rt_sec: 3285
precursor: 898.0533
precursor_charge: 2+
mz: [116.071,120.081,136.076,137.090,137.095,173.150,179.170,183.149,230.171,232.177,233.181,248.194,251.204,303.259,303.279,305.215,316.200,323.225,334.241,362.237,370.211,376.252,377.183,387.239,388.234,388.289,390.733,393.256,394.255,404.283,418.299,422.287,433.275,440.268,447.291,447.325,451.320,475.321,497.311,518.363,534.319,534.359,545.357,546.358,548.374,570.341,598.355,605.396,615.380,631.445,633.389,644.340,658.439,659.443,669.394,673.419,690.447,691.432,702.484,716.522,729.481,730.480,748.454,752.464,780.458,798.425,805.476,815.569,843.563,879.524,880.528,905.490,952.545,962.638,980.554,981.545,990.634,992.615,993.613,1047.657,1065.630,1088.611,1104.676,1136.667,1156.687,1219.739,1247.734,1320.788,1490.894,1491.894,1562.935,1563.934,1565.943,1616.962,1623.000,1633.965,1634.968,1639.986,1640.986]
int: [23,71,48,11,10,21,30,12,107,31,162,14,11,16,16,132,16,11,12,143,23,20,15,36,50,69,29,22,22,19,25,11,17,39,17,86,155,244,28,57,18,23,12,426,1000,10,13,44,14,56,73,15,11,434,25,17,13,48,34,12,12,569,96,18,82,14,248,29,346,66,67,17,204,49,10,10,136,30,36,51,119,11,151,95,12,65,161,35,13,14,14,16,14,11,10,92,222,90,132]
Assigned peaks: y1 (451.32), y2 (548.37), y3 (691.43), y4 (748.45), y5 (805.48), y6 (952.55), y7 (1065.63), y8 (1136.67), y10 (1320.79), b1 (362.24), b2 (475.32), b3 (546.36), b4 (659.44), b5 (730.48), b6 (843.56), b7 (990.63), b8 (1047.66), b9 (1104.68), b10 (1247.73), y3-H2O (673.42), a1 (334.24), a2 (447.33), a3 (518.36), a4 (631.45), a5 (702.48), a6 (815.57), a7 (962.64), a10 (1219.74), immonium F (120.08), cleaved tag (305.22)
Leading candidate: (+304.21)-GLALALFGGE(+14.02)PK(+304.21)
Confidence: 90%
Modifications: a TMTpro tag on the N-terminus, methylation on E10 and a TMTpro tag on K12
Calculated mass: 1794.0901 Da
Precursor error: +1.1 ppm
Matched intensity: 70%
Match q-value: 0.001
Source protein: DNA replication licensing factor MCM2 (MCM2, P49736)
Position in protein: 494-505
Organism: Homo sapiens

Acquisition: organism=Homo sapiens. Sample conditions: material: cells; health: childhood B cell precursor acute lymphoblastic leukemia; extract: soluble protein after heat treatment; fraction: 56. Digested with trypsin. Mass spectrometer: Q Exactive HF. Fragmentation method: HCD.